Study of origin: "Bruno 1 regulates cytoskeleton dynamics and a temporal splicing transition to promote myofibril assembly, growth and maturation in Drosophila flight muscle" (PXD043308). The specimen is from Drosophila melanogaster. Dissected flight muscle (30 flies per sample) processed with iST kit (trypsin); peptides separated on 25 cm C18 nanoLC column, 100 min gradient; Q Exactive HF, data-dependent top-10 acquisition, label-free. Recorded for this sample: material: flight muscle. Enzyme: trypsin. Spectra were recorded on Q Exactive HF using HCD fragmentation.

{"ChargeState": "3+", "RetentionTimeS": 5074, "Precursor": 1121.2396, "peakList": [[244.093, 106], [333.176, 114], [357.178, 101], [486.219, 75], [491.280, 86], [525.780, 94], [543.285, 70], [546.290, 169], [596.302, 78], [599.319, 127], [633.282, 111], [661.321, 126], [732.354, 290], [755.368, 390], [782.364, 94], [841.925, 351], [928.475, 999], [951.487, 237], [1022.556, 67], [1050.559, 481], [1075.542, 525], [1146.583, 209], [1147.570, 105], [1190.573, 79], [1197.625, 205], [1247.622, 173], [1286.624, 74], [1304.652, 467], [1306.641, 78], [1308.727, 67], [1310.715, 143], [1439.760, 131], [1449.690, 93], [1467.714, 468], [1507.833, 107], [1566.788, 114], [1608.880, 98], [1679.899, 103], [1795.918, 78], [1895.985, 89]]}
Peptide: SAIRDPDPVVFLENELVYGTAFPVADNVADK (confidence 99%)
Monoisotopic mass: 3360.6878 Da | Mass error: +2.7 ppm | Intensity explained: 87% | Cleavages seen: 19 of 30 | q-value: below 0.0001 | Protein match: Pyruvate dehydrogenase E1 component subunit beta, mitochondrial (Pdhb, Q7K5K3) | Protein positions: 185-215 | Protein's organism: Drosophila melanogaster | Measured neutral mass: 3360.697 Da | Residues whose order the peaks leave open: S1-D5, P6-D7, P8-V9, N14-E15, P23-V24, N27-V28, A29-K31
Peak assignments: y9 (928.475); y10 (1075.542); b10 (1050.559); y14 (1467.714); y13 (1304.652); b7 (755.368); b15²⁺ (841.925); y7 (732.354); b9 (951.487); y11 (1146.583); b11 (1197.625); y12 (1247.622); y5 (546.290); b12 (1310.715); b13 (1439.760); b11²⁺ (599.319); y6 (661.321); y15 (1566.788); y3 (333.176); internal EN (244.093); y21-H2O²⁺ (1147.570); internal LEN (357.178); b10²⁺ (525.780); y14-H2O (1449.690); internal PVADNV (596.302); b16 (1795.918); internal LENE (486.219); y13-H2O (1286.624); b5 (543.285)